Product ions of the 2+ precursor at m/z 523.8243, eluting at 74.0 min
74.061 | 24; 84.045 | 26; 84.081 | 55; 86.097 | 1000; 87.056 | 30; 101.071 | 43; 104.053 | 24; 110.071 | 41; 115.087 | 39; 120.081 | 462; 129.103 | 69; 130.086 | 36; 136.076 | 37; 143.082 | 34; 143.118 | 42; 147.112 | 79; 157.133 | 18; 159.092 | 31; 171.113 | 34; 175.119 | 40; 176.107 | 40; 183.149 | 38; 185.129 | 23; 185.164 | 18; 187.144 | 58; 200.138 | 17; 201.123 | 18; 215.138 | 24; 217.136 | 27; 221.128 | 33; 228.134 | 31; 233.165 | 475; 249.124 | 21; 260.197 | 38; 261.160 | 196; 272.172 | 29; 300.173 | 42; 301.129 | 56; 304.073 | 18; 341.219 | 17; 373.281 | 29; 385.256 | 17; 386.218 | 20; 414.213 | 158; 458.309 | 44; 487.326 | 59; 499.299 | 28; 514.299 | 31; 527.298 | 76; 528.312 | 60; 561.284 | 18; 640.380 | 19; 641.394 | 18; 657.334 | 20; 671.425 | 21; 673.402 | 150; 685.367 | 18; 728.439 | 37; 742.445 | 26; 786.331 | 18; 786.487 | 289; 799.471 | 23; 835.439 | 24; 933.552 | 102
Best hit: IFLWNILK (0.99)
PTMs: none; Calculated monoisotopic mass: 1045.6324 Da; Matched intensity: 75%; Backbone bonds with an ion: 7 of 7; Measured neutral mass: 1045.634 Da; Stretches of unproven order: none
Explained peaks: 147.112 [y1] | 260.197 [y2] | 373.281 [y3] | 487.326 [y4] | 673.402 [y5] | 786.487 [y6] | 933.552 [y7] | 261.160 [b2] | 129.103 [y1-H2O] | 130.086 [y1-NH3] | 657.334 [b5-NH3] | 233.165 [a2] | 200.138 [int NI-CO] | 228.134 [int NI] | 300.173 [int LW] | 301.129 [int WN] | 341.219 [int NIL] | 414.213 [int LWN] | 527.298 [int LWNI] | 561.284 [int FLWN] | 84.081 [immonium K-NH3] | 86.097 [immonium L/I] | 87.056 [immonium N] | 120.081 [immonium F] | 159.092 [immonium W]

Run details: The sample analysed here came from Maribacter sp. MAR_2009_72. Sample details: strain: MAR_2009_72 (DSM 29384); material: cells; medium: HaHa_100V with 0.3 g/L casamino acids; treatment: galactose; dose: 2 g/L; time: harvest at OD600 0.25. Proteins were subjected to digestion with trypsin. The instrument was Q Exactive HF, and the fragmentation method was HCD.